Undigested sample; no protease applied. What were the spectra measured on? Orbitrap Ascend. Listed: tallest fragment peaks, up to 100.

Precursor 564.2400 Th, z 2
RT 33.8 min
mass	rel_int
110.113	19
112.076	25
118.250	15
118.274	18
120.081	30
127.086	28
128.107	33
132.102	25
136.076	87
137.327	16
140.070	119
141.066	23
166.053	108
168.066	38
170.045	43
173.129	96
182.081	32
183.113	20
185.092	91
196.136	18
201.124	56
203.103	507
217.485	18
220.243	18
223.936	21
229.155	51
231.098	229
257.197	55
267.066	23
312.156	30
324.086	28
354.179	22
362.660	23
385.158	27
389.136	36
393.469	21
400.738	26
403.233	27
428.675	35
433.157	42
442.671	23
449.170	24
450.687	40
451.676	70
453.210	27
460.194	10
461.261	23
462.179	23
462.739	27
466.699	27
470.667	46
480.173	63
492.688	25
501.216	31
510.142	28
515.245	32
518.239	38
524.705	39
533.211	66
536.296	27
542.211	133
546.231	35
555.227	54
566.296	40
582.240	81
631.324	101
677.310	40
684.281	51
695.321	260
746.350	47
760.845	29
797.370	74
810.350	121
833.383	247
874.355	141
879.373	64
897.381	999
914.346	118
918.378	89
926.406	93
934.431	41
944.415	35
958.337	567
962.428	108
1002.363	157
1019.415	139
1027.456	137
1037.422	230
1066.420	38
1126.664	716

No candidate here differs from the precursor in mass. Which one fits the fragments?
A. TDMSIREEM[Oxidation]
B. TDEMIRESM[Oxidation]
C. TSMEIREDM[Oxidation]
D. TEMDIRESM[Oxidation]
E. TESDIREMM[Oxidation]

E. Matches (b and y ions) = 3 for A, 3 for B, 3 for C, 5 for D and 8 for E.

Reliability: 0.98
Peak identities: 166.053 = y1, 203.103 = a2, 231.098 = b2, 433.157 = b4, 518.239 = y4-CH4SO, 582.240 = y4, 631.324 = y5-CH4SO, 677.310 = y5-H2O, 695.321 = y5, 746.350 = y6-CH4SO, 810.350 = y6, 833.383 = y7-CH4SO, 879.373 = y7-H2O, 897.381 = y7, 934.431 = a8, 944.415 = b8-H2O, 962.428 = b8